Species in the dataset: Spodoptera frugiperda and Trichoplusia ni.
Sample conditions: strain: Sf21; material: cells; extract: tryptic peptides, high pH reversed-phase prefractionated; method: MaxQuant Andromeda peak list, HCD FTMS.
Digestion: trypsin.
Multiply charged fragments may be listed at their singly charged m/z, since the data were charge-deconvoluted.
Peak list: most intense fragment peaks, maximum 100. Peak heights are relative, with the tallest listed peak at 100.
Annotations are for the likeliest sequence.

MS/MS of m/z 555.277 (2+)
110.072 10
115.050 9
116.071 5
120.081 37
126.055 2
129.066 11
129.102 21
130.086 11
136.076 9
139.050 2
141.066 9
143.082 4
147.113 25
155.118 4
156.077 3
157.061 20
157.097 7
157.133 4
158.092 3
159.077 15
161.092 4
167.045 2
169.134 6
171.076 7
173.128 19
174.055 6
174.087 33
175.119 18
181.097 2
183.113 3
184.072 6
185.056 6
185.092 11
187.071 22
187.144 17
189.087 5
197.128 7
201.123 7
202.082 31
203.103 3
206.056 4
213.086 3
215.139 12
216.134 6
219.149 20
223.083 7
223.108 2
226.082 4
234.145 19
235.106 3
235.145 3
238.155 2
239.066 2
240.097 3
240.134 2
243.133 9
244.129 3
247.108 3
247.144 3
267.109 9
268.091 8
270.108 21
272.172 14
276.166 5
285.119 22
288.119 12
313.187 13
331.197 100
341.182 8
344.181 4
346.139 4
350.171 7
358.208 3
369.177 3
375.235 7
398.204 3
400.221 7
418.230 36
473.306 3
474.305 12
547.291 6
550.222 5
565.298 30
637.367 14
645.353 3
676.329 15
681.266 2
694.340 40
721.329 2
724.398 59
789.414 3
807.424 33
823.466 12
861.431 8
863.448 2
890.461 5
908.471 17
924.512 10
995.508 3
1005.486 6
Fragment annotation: F immonium = 120.08, y1-H2O = 129.10, y1-NH3 = 130.09, y1 = 147.11, internal SP-CO = 157.10, internal ST-CO = 161.09, internal ST-H2O = 171.08, a2 = 174.09, b2-H2O = 184.07, b2-NH3 = 185.06, internal SP = 185.09, internal TL-CO = 187.14, internal ST = 189.09, internal TL-H2O = 197.13, b2 = 202.08, internal TL = 215.14, y2-H2O = 216.13, y2 = 234.15, internal FS = 235.11, y2 13C = 235.15, internal LE = 243.13, b3-H2O = 285.12, y3-H2O = 313.19, y3 = 331.20, internal TLE = 344.18, b4-H2O = 398.20, y4-H2O = 400.22, y4 = 418.23, y5-H2O = 547.29, y5 = 565.30, y6-H2O = 676.33, y6 = 694.34, y7-H2O = 789.41, y7 = 807.42, y8-H2O = 890.46, y8 = 908.47, y9 = 995.51
First choice: NSTLEFSPSK [99%]
Modifications: none | Molecular formula: C48H76N12O18 | Bonds covered: 9 of 9 | Neutral mass: 1108.539 Da